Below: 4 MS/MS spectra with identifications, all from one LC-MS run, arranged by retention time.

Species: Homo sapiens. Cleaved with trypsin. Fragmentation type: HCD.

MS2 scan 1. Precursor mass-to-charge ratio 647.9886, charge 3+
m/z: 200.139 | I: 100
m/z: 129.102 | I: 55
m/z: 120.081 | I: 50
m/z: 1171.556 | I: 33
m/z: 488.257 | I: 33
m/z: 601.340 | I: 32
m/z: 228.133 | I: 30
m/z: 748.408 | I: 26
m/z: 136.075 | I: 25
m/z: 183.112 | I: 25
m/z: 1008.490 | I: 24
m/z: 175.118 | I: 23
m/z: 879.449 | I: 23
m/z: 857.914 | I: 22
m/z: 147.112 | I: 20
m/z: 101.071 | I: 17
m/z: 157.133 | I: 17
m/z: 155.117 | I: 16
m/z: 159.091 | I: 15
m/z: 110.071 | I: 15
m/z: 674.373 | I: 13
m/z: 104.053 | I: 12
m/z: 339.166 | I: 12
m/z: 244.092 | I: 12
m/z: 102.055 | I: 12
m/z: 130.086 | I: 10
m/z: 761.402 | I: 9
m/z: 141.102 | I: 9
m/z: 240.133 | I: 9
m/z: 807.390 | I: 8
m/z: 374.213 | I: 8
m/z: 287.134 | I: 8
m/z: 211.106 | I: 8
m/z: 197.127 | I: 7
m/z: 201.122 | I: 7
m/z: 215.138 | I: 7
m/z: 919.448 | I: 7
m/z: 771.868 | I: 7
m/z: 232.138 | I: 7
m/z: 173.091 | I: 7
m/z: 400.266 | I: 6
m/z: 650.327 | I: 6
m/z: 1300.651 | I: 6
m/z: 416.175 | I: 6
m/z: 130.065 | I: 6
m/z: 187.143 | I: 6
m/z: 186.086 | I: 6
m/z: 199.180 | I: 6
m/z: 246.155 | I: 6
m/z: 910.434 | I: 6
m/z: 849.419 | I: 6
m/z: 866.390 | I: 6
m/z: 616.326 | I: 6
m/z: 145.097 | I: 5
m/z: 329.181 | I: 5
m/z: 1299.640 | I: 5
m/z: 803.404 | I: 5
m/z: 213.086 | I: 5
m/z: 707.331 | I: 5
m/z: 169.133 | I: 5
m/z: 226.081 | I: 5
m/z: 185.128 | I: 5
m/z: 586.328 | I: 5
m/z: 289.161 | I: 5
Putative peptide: NLTANEKYEMFLNQAR - 99%
PTMs: none
Monoisotopic mass: 1940.9414 Da
Matched intensity: 65%
Peaks accounted for:
m/z: 200.139 | I: 100 <a2>
m/z: 129.102 | I: 55 <unassigned>
m/z: 120.081 | I: 50 <imm. F>
m/z: 1171.556 | I: 33 <y9>
m/z: 488.257 | I: 33 <y4>
m/z: 601.340 | I: 32 <y5>
m/z: 228.133 | I: 30 <b2>
m/z: 748.408 | I: 26 <y6>
m/z: 136.075 | I: 25 <imm. Y>
m/z: 183.112 | I: 25 <unassigned>
m/z: 1008.490 | I: 24 <y8>
m/z: 175.118 | I: 23 <y1>
m/z: 879.449 | I: 23 <y7>
m/z: 857.914 | I: 22 <y14++>
m/z: 147.112 | I: 20 <unassigned>
m/z: 101.071 | I: 17 <imm. Q>
m/z: 157.133 | I: 17 <unassigned>
m/z: 155.117 | I: 16 <unassigned>
m/z: 159.091 | I: 15 <unassigned>
m/z: 110.071 | I: 15 <unassigned>
m/z: 674.373 | I: 13 <unassigned>
m/z: 104.053 | I: 12 <imm. M>
m/z: 339.166 | I: 12 <unassigned>
m/z: 244.092 | I: 12 <internal NE>
m/z: 102.055 | I: 12 <imm. E>
m/z: 130.086 | I: 10 <unassigned>
m/z: 761.402 | I: 9 <unassigned>
m/z: 141.102 | I: 9 <unassigned>
m/z: 240.133 | I: 9 <unassigned>
m/z: 807.390 | I: 8 <y13++>
m/z: 374.213 | I: 8 <y3>
m/z: 287.134 | I: 8 <internal TAN>
m/z: 211.106 | I: 8 <b2-NH3>
m/z: 197.127 | I: 7 <internal LT-H2O>
m/z: 201.122 | I: 7 <unassigned>
m/z: 215.138 | I: 7 <internal LT>
m/z: 919.448 | I: 7 <unassigned>
m/z: 771.868 | I: 7 <y12++>
m/z: 232.138 | I: 7 <unassigned>
m/z: 173.091 | I: 7 <internal TA>
m/z: 400.266 | I: 6 <unassigned>
m/z: 650.327 | I: 6 <y10++>
m/z: 1300.651 | I: 6 <y10 isotope>
m/z: 416.175 | I: 6 <internal TANE>
m/z: 130.065 | I: 6 <unassigned>
m/z: 187.143 | I: 6 <internal LT-CO>
m/z: 186.086 | I: 6 <internal AN>
m/z: 199.180 | I: 6 <unassigned>
m/z: 246.155 | I: 6 <y2>
m/z: 910.434 | I: 6 <unassigned>
m/z: 849.419 | I: 6 <unassigned>
m/z: 866.390 | I: 6 <unassigned>
m/z: 616.326 | I: 6 <unassigned>
m/z: 145.097 | I: 5 <internal TA-CO>
m/z: 329.181 | I: 5 <b3>
m/z: 1299.640 | I: 5 <y10>
m/z: 803.404 | I: 5 <unassigned>
m/z: 213.086 | I: 5 <unassigned>
m/z: 707.331 | I: 5 <unassigned>
m/z: 169.133 | I: 5 <unassigned>
m/z: 226.081 | I: 5 <internal NE-H2O>
m/z: 185.128 | I: 5 <unassigned>
m/z: 586.328 | I: 5 <unassigned>
m/z: 289.161 | I: 5 <unassigned>

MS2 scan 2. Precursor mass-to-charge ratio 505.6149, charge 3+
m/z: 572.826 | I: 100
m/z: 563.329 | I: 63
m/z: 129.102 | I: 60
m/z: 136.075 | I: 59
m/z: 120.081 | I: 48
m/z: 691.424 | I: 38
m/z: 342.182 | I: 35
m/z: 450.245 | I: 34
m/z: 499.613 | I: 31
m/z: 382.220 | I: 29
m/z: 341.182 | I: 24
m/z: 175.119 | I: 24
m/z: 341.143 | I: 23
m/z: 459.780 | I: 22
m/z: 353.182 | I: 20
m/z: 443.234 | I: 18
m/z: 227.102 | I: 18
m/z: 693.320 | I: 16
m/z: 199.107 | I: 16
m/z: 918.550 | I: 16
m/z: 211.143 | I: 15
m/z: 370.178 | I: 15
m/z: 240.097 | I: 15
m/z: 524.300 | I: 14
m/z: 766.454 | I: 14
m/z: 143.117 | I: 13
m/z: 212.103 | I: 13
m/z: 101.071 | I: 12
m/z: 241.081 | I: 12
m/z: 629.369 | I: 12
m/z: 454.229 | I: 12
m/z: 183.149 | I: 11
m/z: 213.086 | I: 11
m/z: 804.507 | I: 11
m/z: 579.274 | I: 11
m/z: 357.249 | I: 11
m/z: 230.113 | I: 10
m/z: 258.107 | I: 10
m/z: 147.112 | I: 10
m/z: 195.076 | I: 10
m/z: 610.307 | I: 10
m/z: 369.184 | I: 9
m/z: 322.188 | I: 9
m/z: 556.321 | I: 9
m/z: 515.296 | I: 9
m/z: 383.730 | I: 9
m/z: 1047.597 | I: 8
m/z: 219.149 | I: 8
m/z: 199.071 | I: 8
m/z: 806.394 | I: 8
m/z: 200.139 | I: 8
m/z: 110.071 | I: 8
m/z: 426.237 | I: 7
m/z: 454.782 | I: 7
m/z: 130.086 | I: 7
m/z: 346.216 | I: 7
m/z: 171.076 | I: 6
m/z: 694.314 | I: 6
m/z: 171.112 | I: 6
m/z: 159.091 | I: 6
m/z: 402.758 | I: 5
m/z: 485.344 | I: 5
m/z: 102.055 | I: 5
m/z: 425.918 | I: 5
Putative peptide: QELPENLKIQFR - 99%
PTMs: none
Monoisotopic mass: 1513.8253 Da
Matched intensity: 62%
Peaks accounted for:
m/z: 572.826 | I: 100 <y9++>
m/z: 563.329 | I: 63 <y4>
m/z: 129.102 | I: 60 <unassigned>
m/z: 136.075 | I: 59 <unassigned>
m/z: 120.081 | I: 48 <imm. F>
m/z: 691.424 | I: 38 <y5>
m/z: 342.182 | I: 35 <unassigned>
m/z: 450.245 | I: 34 <y3>
m/z: 499.613 | I: 31 <prec-H2O+++>
m/z: 382.220 | I: 29 <y9+++>
m/z: 341.182 | I: 24 <unassigned>
m/z: 175.119 | I: 24 <y1>
m/z: 341.143 | I: 23 <internal PEN>
m/z: 459.780 | I: 22 <y7++>
m/z: 353.182 | I: 20 <b3-H2O>
m/z: 443.234 | I: 18 <unassigned>
m/z: 227.102 | I: 18 <internal PE>
m/z: 693.320 | I: 16 <b6-H2O>
m/z: 199.107 | I: 16 <internal PE-CO>
m/z: 918.550 | I: 16 <y7>
m/z: 211.143 | I: 15 <internal LP>
m/z: 370.178 | I: 15 <unassigned>
m/z: 240.097 | I: 15 <b2-H2O>
m/z: 524.300 | I: 14 <y8++>
m/z: 766.454 | I: 14 <unassigned>
m/z: 143.117 | I: 13 <unassigned>
m/z: 212.103 | I: 13 <unassigned>
m/z: 101.071 | I: 12 <a1>
m/z: 241.081 | I: 12 <b2-NH3>
m/z: 629.369 | I: 12 <y10++>
m/z: 454.229 | I: 12 <internal LPEN>
m/z: 183.149 | I: 11 <internal LP-CO>
m/z: 213.086 | I: 11 <unassigned>
m/z: 804.507 | I: 11 <y6>
m/z: 579.274 | I: 11 <b5-H2O>
m/z: 357.249 | I: 11 <unassigned>
m/z: 230.113 | I: 10 <a2>
m/z: 258.107 | I: 10 <b2>
m/z: 147.112 | I: 10 <unassigned>
m/z: 195.076 | I: 10 <unassigned>
m/z: 610.307 | I: 10 <unassigned>
m/z: 369.184 | I: 9 <unassigned>
m/z: 322.188 | I: 9 <y2>
m/z: 556.321 | I: 9 <unassigned>
m/z: 515.296 | I: 9 <y8-H2O++>
m/z: 383.730 | I: 9 <unassigned>
m/z: 1047.597 | I: 8 <y8>
m/z: 219.149 | I: 8 <unassigned>
m/z: 199.071 | I: 8 <unassigned>
m/z: 806.394 | I: 8 <unassigned>
m/z: 200.139 | I: 8 <unassigned>
m/z: 110.071 | I: 8 <unassigned>
m/z: 426.237 | I: 7 <unassigned>
m/z: 454.782 | I: 7 <unassigned>
m/z: 130.086 | I: 7 <unassigned>
m/z: 346.216 | I: 7 <y5++>
m/z: 171.076 | I: 6 <unassigned>
m/z: 694.314 | I: 6 <unassigned>
m/z: 171.112 | I: 6 <unassigned>
m/z: 159.091 | I: 6 <unassigned>
m/z: 402.758 | I: 5 <y6++>
m/z: 485.344 | I: 5 <unassigned>
m/z: 102.055 | I: 5 <imm. E>
m/z: 425.918 | I: 5 <unassigned>

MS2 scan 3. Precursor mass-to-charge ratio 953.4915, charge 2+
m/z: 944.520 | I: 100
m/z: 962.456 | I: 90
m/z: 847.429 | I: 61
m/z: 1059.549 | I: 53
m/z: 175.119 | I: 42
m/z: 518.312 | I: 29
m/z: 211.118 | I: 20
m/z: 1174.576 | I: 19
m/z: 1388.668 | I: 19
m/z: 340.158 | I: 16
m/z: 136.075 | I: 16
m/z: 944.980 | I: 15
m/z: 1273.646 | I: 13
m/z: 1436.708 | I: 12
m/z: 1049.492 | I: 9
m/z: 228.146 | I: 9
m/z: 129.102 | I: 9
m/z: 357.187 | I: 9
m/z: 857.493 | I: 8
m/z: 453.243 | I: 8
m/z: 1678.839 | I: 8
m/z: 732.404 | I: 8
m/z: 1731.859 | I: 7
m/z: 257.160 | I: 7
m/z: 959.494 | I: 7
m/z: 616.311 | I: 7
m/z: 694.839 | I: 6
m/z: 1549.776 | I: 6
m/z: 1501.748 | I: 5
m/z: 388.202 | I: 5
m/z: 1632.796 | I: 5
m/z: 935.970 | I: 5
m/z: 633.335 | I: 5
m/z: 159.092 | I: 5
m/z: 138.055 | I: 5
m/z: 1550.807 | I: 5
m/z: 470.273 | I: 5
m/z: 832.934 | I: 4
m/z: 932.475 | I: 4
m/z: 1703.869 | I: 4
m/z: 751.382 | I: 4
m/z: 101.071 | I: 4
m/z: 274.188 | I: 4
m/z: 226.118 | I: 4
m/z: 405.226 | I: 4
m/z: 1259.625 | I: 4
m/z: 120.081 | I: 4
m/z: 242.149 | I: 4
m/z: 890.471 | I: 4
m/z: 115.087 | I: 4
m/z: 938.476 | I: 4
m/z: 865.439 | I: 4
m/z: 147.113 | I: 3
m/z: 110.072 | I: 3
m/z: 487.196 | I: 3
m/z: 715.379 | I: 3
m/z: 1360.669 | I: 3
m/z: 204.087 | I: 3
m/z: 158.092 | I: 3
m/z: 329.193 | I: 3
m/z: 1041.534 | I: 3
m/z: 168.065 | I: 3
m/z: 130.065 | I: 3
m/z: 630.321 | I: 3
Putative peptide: ARELYVDDSPLELMVR - 99%
PTMs: none
Monoisotopic mass: 1904.9666 Da
Matched intensity: 87%
Peaks accounted for:
m/z: 944.520 | I: 100 <y8>
m/z: 962.456 | I: 90 <b8>
m/z: 847.429 | I: 61 <b7>
m/z: 1059.549 | I: 53 <y9>
m/z: 175.119 | I: 42 <y1>
m/z: 518.312 | I: 29 <y4>
m/z: 211.118 | I: 20 <b2-NH3>
m/z: 1174.576 | I: 19 <y10>
m/z: 1388.668 | I: 19 <b12>
m/z: 340.158 | I: 16 <b3-NH3>
m/z: 136.075 | I: 16 <imm. Y>
m/z: 944.980 | I: 15 <prec-NH3++>
m/z: 1273.646 | I: 13 <y11>
m/z: 1436.708 | I: 12 <y12>
m/z: 1049.492 | I: 9 <b9>
m/z: 228.146 | I: 9 <b2>
m/z: 129.102 | I: 9 <unassigned>
m/z: 357.187 | I: 9 <b3>
m/z: 857.493 | I: 8 <y7>
m/z: 453.243 | I: 8 <b4-NH3>
m/z: 1678.839 | I: 8 <y14>
m/z: 732.404 | I: 8 <b6>
m/z: 1731.859 | I: 7 <b15>
m/z: 257.160 | I: 7 <y2-NH3>
m/z: 959.494 | I: 7 <unassigned>
m/z: 616.311 | I: 7 <b5-NH3>
m/z: 694.839 | I: 6 <b12++>
m/z: 1549.776 | I: 6 <unassigned>
m/z: 1501.748 | I: 5 <b13>
m/z: 388.202 | I: 5 <y3-NH3>
m/z: 1632.796 | I: 5 <b14>
m/z: 935.970 | I: 5 <unassigned>
m/z: 633.335 | I: 5 <b5>
m/z: 159.092 | I: 5 <unassigned>
m/z: 138.055 | I: 5 <unassigned>
m/z: 1550.807 | I: 5 <unassigned>
m/z: 470.273 | I: 5 <b4>
m/z: 832.934 | I: 4 <unassigned>
m/z: 932.475 | I: 4 <unassigned>
m/z: 1703.869 | I: 4 <a15>
m/z: 751.382 | I: 4 <b13++>
m/z: 101.071 | I: 4 <unassigned>
m/z: 274.188 | I: 4 <y2>
m/z: 226.118 | I: 4 <unassigned>
m/z: 405.226 | I: 4 <y3>
m/z: 1259.625 | I: 4 <b11>
m/z: 120.081 | I: 4 <unassigned>
m/z: 242.149 | I: 4 <unassigned>
m/z: 890.471 | I: 4 <unassigned>
m/z: 115.087 | I: 4 <unassigned>
m/z: 938.476 | I: 4 <unassigned>
m/z: 865.439 | I: 4 <unassigned>
m/z: 147.113 | I: 3 <unassigned>
m/z: 110.072 | I: 3 <unassigned>
m/z: 487.196 | I: 3 <unassigned>
m/z: 715.379 | I: 3 <b6-NH3>
m/z: 1360.669 | I: 3 <a12>
m/z: 204.087 | I: 3 <unassigned>
m/z: 158.092 | I: 3 <y1-NH3>
m/z: 329.193 | I: 3 <a3>
m/z: 1041.534 | I: 3 <y9-H2O>
m/z: 168.065 | I: 3 <unassigned>
m/z: 130.065 | I: 3 <unassigned>
m/z: 630.321 | I: 3 <b11++>

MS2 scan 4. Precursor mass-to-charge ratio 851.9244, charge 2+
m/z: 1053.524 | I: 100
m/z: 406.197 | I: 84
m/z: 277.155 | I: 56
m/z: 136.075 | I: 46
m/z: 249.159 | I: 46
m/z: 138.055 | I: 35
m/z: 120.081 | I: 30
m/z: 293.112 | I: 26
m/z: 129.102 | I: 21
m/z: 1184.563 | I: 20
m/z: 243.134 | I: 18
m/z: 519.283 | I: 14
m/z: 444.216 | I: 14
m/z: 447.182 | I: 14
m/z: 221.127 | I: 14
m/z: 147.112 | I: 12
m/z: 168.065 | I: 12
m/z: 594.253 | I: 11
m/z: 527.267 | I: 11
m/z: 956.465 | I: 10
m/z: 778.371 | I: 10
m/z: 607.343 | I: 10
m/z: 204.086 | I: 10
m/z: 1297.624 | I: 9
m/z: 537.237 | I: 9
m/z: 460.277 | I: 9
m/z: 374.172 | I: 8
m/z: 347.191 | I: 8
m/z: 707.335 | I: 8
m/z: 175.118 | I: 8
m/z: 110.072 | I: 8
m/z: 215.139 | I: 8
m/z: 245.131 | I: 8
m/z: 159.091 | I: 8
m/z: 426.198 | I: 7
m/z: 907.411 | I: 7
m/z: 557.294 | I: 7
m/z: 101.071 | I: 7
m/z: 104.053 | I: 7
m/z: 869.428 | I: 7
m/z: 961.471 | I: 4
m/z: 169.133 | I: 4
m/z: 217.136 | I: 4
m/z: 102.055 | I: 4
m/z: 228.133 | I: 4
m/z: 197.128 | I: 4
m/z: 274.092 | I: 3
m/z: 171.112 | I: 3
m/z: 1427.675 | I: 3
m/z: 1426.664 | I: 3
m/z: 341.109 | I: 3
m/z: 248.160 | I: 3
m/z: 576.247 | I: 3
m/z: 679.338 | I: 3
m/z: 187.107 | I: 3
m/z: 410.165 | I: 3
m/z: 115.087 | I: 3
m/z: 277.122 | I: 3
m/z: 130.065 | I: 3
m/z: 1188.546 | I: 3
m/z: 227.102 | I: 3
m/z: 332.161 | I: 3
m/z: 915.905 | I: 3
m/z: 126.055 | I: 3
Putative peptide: IYELMPSFDFLAEK - 99%
PTMs: none
Monoisotopic mass: 1701.8324 Da
Matched intensity: 73%
Peaks accounted for:
m/z: 1053.524 | I: 100 <y9>
m/z: 406.197 | I: 84 <b3>
m/z: 277.155 | I: 56 <b2>
m/z: 136.075 | I: 46 <imm. Y>
m/z: 249.159 | I: 46 <a2>
m/z: 138.055 | I: 35 <unassigned>
m/z: 120.081 | I: 30 <imm. F>
m/z: 293.112 | I: 26 <internal YE>
m/z: 129.102 | I: 21 <y1-H2O>
m/z: 1184.563 | I: 20 <y10>
m/z: 243.134 | I: 18 <internal EL>
m/z: 519.283 | I: 14 <b4>
m/z: 444.216 | I: 14 <unassigned>
m/z: 447.182 | I: 14 <unassigned>
m/z: 221.127 | I: 14 <unassigned>
m/z: 147.112 | I: 12 <y1>
m/z: 168.065 | I: 12 <unassigned>
m/z: 594.253 | I: 11 <internal PSFDF>
m/z: 527.267 | I: 11 <y9++>
m/z: 956.465 | I: 10 <y8>
m/z: 778.371 | I: 10 <unassigned>
m/z: 607.343 | I: 10 <y5>
m/z: 204.086 | I: 10 <unassigned>
m/z: 1297.624 | I: 9 <y11>
m/z: 537.237 | I: 9 <internal YELM>
m/z: 460.277 | I: 9 <y4>
m/z: 374.172 | I: 8 <internal ELM>
m/z: 347.191 | I: 8 <y3>
m/z: 707.335 | I: 8 <internal PSFDFL>
m/z: 175.118 | I: 8 <unassigned>
m/z: 110.072 | I: 8 <unassigned>
m/z: 215.139 | I: 8 <internal EL-CO>
m/z: 245.131 | I: 8 <internal LM>
m/z: 159.091 | I: 8 <unassigned>
m/z: 426.198 | I: 7 <unassigned>
m/z: 907.411 | I: 7 <unassigned>
m/z: 557.294 | I: 7 <unassigned>
m/z: 101.071 | I: 7 <unassigned>
m/z: 104.053 | I: 7 <imm. M>
m/z: 869.428 | I: 7 <y7>
m/z: 961.471 | I: 4 <unassigned>
m/z: 169.133 | I: 4 <unassigned>
m/z: 217.136 | I: 4 <internal LM-CO>
m/z: 102.055 | I: 4 <imm. E>
m/z: 228.133 | I: 4 <unassigned>
m/z: 197.128 | I: 4 <unassigned>
m/z: 274.092 | I: 3 <unassigned>
m/z: 171.112 | I: 3 <unassigned>
m/z: 1427.675 | I: 3 <b12>
m/z: 1426.664 | I: 3 <y12>
m/z: 341.109 | I: 3 <unassigned>
m/z: 248.160 | I: 3 <unassigned>
m/z: 576.247 | I: 3 <unassigned>
m/z: 679.338 | I: 3 <unassigned>
m/z: 187.107 | I: 3 <unassigned>
m/z: 410.165 | I: 3 <unassigned>
m/z: 115.087 | I: 3 <unassigned>
m/z: 277.122 | I: 3 <unassigned>
m/z: 130.065 | I: 3 <unassigned>
m/z: 1188.546 | I: 3 <unassigned>
m/z: 227.102 | I: 3 <unassigned>
m/z: 332.161 | I: 3 <internal PSF>
m/z: 915.905 | I: 3 <unassigned>
m/z: 126.055 | I: 3 <unassigned>